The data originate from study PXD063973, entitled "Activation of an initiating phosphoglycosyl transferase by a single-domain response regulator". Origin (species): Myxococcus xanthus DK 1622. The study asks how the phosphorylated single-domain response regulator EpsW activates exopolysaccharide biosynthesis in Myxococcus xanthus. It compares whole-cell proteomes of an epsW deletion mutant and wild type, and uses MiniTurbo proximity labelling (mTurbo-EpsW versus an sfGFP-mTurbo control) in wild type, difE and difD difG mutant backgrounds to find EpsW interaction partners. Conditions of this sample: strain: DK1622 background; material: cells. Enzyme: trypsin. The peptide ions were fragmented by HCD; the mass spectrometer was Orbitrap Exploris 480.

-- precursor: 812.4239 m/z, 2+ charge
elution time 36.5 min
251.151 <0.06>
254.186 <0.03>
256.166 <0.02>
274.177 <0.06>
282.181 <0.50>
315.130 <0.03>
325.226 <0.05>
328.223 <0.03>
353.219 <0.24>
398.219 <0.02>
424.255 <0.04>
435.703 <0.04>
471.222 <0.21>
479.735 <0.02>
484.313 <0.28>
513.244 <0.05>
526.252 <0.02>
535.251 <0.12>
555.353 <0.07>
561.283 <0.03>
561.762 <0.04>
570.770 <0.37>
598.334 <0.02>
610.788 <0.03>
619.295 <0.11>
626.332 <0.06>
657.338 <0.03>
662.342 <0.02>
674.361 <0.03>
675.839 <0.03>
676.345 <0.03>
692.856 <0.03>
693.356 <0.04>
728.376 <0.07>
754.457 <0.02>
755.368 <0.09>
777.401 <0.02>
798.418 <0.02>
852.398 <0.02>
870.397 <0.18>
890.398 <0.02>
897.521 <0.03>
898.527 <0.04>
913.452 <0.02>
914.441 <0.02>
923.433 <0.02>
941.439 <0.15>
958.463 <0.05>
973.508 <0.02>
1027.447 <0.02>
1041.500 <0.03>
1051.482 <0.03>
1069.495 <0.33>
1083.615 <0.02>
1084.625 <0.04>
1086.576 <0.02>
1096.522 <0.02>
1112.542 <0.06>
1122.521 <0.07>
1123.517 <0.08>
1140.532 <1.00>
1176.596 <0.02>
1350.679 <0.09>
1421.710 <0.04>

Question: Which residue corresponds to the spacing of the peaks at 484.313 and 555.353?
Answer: gap=71.040; residue=alanine (A); residue mass=71.037

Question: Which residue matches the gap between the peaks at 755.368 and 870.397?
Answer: The gap equals 115.029 and corresponds to aspartate (D), which has a residue mass of 115.027.

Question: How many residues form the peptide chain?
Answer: Length: 15 residues.

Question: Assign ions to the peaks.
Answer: y3 +AAL (274.177) | y5 +PI (484.313) | y6 +A (555.353) | b2 +HL (251.151) | b3 +F (398.219) | b4 +D (513.244) | b5 +L (626.332) | b6 +E (755.368) | b7 +D (870.397) | b7^2+ (435.703) | b8 +A (941.439) | b8^2+ (471.222) | b9 +Q (1069.495) | b9^2+ (535.251) | b10 +A (1140.532) | b10^2+ (570.770) | b11^2+ +P (619.295) | b12 +I (1350.679) | b12^2+ (675.839) | b13 +A (1421.710) | y3-H2O (256.166) | b8-H2O (923.433) | b9-H2O (1051.482) | b9-H2O^2+ (526.252) | b10-H2O (1122.521) | b10-NH3 (1123.517) | b10-H2O^2+ (561.762) | b11-NH3^2+ (610.788) | a5 (598.334) | a9 (1041.500) | a10 (1112.542) | internal-API (282.181) | internal-DAQ (315.130) | internal-APIA (353.219) | b12^2+ M+1 (676.345)

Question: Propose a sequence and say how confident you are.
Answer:
* HLFDLEDAQAPIAAL [99%]

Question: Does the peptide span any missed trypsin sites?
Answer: Missed cleavages: none.

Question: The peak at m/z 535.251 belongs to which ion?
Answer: The ion b9^2+ gives the peak at m/z 535.251; it corresponds to the first 9 residues (HLFDLEDAQ), charge 2+.